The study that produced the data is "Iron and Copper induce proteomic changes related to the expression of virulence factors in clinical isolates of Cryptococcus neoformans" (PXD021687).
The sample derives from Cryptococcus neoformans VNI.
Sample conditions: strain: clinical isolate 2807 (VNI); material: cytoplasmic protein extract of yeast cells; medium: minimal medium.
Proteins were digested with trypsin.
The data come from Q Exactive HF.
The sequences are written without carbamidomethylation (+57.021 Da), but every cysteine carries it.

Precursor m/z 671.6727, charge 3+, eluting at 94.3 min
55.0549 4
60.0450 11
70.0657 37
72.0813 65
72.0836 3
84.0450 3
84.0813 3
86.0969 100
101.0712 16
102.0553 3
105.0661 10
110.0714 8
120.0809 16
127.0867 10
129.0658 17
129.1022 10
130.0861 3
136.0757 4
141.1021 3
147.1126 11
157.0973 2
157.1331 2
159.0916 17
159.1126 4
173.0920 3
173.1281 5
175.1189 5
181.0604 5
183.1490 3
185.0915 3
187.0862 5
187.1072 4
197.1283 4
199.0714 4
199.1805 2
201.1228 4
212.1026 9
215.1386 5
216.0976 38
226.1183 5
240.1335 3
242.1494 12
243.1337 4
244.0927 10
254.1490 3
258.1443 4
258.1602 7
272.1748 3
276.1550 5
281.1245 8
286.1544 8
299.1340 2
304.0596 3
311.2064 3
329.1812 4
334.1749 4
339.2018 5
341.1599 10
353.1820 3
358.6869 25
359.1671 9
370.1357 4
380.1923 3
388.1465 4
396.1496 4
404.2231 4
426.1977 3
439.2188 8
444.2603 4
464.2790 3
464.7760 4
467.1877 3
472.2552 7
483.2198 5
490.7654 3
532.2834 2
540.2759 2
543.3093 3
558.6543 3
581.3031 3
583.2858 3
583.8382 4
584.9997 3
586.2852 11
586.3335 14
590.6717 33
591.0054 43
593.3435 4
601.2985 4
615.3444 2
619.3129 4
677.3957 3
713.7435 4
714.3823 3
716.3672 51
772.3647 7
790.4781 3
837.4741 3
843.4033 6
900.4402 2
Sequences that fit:
#1 ATWIELADPNSVPSQGTAR (0.99)
Modified residues: none; Formula: C87H137N25O30; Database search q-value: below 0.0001
Fragment assignments: Imm-L/I 86.0969 | Imm-V 72.0813 | y7 716.3672 | Imm-P 70.0657 | y7(2+) 358.6869 | Imm-W 159.0916 | Imm-Q 101.0712 | Imm-S 60.0450 | b3-H2O 341.1599 | b3 359.1671 | int(PNS-H2O) 281.1245 | b4 472.2552 | y1 175.1189 | y6 619.3129 | y4 404.2231 | b5 601.2985 | a4 444.2603 | Imm-E-H2O 84.0450 | Imm-E 102.0553 | b6 714.3823 | b2 173.0920 | b5-H2O 583.2858 | b8 900.4402 | y5 532.2834 | int(PNS) 299.1340